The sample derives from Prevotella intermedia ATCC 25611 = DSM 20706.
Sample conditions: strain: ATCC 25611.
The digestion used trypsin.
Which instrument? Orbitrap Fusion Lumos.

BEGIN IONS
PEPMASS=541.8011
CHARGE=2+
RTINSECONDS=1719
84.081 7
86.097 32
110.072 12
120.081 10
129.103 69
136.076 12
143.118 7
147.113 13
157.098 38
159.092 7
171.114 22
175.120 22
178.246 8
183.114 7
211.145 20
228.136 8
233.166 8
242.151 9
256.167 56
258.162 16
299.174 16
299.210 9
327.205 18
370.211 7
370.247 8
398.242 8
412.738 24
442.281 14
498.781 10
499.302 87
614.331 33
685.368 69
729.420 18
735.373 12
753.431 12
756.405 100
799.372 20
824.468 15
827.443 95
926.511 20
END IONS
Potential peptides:
* GVVAAADGPGIR | 0.99
Theoretical neutral mass: 1081.5880 Da
Precursor error: -0.3 ppm
Cleavages seen: 8 of 11
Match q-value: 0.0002
Neutral mass: 1081.588 Da
Residues whose order the peaks leave open: G1-V2, P9-I11
Marked peaks: 756.405 is y8; 827.443 is y9; 499.302 is y5; 685.368 is y7; 129.103 is a2; 256.167 is b3; 157.098 is b2; 614.331 is y6; 86.097 is imm(L/I); 171.114 is internal VA; 175.120 is y1; 926.511 is y10; 327.205 is b4; 442.281 is y4; 242.151 is internal VAA; 299.210 is a4; 370.247 is a5; 398.242 is b5; 143.118 is internal VA-CO